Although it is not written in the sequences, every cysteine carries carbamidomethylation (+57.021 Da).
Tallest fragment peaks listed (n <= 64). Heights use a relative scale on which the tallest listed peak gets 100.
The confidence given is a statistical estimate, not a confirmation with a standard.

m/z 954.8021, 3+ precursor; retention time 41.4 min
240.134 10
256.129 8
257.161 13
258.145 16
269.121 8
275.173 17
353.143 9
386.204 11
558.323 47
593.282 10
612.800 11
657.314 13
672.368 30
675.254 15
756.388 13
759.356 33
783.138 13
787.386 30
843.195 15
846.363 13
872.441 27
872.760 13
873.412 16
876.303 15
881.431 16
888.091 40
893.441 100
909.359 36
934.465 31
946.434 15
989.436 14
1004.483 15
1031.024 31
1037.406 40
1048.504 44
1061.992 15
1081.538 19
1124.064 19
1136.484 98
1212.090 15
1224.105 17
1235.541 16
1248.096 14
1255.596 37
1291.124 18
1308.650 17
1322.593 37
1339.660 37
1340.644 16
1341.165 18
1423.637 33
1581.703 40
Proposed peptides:
1. LAPASNM(ox)TSQRPVSSTGINFDNPSVQK - 90%
Formula: C120H196N36O43S; Error: -4.6 ppm; Share of listed intensity explained: 33%; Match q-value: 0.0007; Protein: Nuclear receptor coactivator 5 (NCOA5, Q9HCD5); Residues: 516-542; Taxon: Homo sapiens; Neutral mass: 2861.384 Da; Residues the ladder does not order: L1-A2, N6-M7, S9-I18, P23-V25, Q26-K27
Fragment annotation: y5 (558.323); y9 (1048.504); y25²⁺ (1339.660); y23²⁺ (1255.596); y19²⁺ (1031.024); y8 (934.465); y6 (672.368); y7 (787.386); y20²⁺ (1081.538); y24²⁺ (1291.124); y2 (275.173); y2-NH3 (258.145); y22²⁺ (1212.090); y2-H2O (257.161); int(TGIN) (386.204); int(APA) (240.134); int(PAS) (256.129)

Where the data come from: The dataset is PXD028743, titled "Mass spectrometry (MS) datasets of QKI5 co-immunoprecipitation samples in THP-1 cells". organism=Homo sapiens. Enzyme used for proteolysis: trypsin. Acquired on Q Exactive with HCD.